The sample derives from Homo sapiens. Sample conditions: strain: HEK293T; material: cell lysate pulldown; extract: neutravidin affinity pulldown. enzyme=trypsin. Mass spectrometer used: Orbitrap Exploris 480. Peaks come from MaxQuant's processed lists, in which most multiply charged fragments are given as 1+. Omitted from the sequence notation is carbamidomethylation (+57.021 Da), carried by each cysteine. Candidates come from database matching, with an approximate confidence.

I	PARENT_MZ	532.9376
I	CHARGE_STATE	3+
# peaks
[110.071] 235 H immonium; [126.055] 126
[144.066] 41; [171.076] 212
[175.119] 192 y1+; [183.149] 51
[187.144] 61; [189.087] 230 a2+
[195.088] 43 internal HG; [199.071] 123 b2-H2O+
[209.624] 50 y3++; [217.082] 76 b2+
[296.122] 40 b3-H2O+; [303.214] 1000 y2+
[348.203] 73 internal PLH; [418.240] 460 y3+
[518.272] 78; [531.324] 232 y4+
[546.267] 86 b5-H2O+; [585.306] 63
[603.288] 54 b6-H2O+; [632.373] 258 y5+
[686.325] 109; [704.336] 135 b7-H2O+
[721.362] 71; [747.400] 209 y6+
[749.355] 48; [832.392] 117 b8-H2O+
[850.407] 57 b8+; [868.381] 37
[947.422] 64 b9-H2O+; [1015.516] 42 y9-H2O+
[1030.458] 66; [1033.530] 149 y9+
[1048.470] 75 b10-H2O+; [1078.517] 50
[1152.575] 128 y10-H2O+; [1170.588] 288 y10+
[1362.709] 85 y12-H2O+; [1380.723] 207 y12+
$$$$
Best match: ESPLHGTQN[Deamidated]TIN[Deamidated]KR
Certainty: confident, 99%
Elemental formula: C66H109N21O25
Precursor mass error: +0.4 ppm
Share of listed intensity explained: 82%
Bonds covered: 9 of 13
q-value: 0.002
Taxon: Gallus gallus
Observed mass: 1595.791 Da
Order not fixed by the main ion series: E1-S2, P3-L4, G6-Q8